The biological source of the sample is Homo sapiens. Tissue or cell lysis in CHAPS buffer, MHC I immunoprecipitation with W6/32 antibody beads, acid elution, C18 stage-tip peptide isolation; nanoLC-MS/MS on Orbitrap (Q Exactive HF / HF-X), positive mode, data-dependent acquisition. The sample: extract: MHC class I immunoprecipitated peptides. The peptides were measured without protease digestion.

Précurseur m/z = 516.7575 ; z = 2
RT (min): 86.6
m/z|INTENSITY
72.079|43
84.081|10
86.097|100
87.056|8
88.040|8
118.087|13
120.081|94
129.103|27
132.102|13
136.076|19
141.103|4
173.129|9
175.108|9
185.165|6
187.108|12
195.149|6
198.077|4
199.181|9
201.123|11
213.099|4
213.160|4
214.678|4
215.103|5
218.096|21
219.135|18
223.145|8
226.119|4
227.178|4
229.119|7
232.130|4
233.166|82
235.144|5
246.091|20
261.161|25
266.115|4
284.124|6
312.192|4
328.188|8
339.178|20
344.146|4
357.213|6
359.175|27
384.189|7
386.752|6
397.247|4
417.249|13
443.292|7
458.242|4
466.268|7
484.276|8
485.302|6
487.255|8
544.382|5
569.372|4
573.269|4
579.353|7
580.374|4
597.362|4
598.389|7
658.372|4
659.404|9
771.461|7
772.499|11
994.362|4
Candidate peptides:
1) NMIVDLDNV | near certain, 99%
Molecular formula: C43H73N11O16S
Monoisotopic mass: 1031.4957 Da
Share of listed intensity explained: 32%
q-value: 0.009
From protein: MICOS complex subunit MIC60 (IMMT, Q16891)
Precursor neutral mass: 1031.500 Da
Explained peaks: 118.087 y1 +V, 232.130 y2 +N, 246.091 b2 +NM, 359.175 b3 +I, 458.242 b4 +V, 573.269 b5 +D, 215.103 y2-NH3, 87.056 a1, 218.096 a2, 328.188 internal-IVD, 344.146 internal-DLD, 72.079 imm. V, 86.097 imm. L/I, 88.040 imm. D